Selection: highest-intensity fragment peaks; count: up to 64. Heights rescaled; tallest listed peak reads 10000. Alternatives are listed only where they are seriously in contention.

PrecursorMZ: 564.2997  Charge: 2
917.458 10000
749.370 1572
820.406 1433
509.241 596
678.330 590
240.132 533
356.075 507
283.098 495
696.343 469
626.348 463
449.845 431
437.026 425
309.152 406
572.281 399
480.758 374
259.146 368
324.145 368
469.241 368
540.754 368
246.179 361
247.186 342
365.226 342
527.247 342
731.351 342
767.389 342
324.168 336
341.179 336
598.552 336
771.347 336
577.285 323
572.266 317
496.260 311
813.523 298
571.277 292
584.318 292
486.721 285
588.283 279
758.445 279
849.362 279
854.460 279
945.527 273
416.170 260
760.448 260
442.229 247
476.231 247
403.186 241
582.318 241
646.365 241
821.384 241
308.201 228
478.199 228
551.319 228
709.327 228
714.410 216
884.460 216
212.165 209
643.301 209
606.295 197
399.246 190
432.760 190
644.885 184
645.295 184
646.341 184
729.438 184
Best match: PIPAATTEAEK
How sure: near certain, 99%
Mods: none; Elemental formula: C49H82N12O18; Calculated mass: 1126.5870 Da; Precursor mass error: -1.9 ppm; Share of listed intensity explained: 48%; Cleavages seen: 6 of 10; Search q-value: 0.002; Source protein: Alkaline phosphatase (CCNA_02545, A0A0H3CCE1); Position in protein: 248-258
Peaks accounted for: 917.458 = y9+, 749.370 = y7+, 820.406 = y8+, 678.330 = y6+, 731.351 = y7-H2O+, 577.285 = y5+, 442.229 = internal PAATT, 476.231 = y4+, 403.186 = internal ATTE, 308.201 = b3+, 551.319 = b6+

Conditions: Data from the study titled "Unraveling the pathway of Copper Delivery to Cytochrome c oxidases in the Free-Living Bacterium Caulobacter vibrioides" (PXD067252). Source organism: Caulobacter vibrioides NA1000. Sample details: strain: NA1000; material: whole cells. The peptides result from digestion with trypsin. Source instrument: timsTOF Pro.